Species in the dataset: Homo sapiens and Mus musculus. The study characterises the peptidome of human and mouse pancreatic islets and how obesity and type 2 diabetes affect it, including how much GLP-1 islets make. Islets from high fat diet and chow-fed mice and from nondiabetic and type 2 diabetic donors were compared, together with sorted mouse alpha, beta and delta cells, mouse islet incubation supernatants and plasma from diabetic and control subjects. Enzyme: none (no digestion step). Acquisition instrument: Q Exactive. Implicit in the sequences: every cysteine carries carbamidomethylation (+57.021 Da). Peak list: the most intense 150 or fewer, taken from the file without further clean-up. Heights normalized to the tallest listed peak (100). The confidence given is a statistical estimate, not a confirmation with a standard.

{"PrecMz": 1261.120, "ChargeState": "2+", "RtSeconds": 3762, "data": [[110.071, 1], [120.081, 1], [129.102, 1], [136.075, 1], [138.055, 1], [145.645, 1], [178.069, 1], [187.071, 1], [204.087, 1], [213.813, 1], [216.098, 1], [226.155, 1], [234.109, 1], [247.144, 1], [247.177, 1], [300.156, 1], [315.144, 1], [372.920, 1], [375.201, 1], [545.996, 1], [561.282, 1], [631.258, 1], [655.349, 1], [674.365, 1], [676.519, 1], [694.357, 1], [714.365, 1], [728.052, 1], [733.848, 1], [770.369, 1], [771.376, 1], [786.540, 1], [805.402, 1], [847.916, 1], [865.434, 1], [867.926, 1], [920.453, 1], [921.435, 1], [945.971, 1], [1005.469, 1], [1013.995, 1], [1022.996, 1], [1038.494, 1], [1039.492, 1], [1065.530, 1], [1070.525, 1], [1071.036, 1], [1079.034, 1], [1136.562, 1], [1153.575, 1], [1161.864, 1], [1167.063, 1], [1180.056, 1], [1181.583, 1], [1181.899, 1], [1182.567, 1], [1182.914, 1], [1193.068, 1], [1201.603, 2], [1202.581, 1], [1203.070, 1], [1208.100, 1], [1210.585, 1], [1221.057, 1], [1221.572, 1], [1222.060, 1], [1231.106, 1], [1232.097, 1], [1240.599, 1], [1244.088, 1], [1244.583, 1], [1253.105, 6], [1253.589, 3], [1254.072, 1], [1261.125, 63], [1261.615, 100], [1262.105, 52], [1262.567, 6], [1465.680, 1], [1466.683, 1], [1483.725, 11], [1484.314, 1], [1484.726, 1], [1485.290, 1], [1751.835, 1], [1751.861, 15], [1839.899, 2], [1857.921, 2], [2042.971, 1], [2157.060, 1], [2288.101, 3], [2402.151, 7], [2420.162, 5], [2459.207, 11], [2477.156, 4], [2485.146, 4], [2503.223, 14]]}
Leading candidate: YSKYLDSRRAQDFVQWLMNT
Estimated confidence: 90%
PTMs: none | Chemical formula: C113H169N31O33S | Calculated monoisotopic mass: 2520.2220 Da | Share of listed intensity explained: 15% | Bond coverage: 8 of 19 | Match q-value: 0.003 | Neutral mass: 2520.225 Da | Residues the ladder does not order: Y1-L5, S7-D12, F13-V14, W16-L17
Peak annotations:
234.11 → y2
1038.49 → y8
1751.86 → y14
655.35 → b5
770.37 → b6
1483.73 → b12
865.43 → b14 2+
1857.92 → b15
2157.06 → b17
1079.03 → b17 2+
2288.10 → b18
2402.15 → b19
1201.60 → b19 2+
216.10 → y2-H2O
867.93 → y14-NH3 2+
733.85 → b12-NH3 2+
1839.90 → b15-H2O
920.45 → b15-H2O 2+
1014.00 → b16-NH3 2+
1070.53 → b17-NH3 2+
1193.07 → b19-NH3 2+
247.14 → int. FV
315.14 → int. QW
375.20 → int. FVQ
561.28 → int. FVQW
120.08 → imm F
136.08 → imm Y
771.38 → b6 isotope
1039.49 → y8 isotope
1071.04 → b17-NH3 2+ isotope
1484.73 → b12 isotope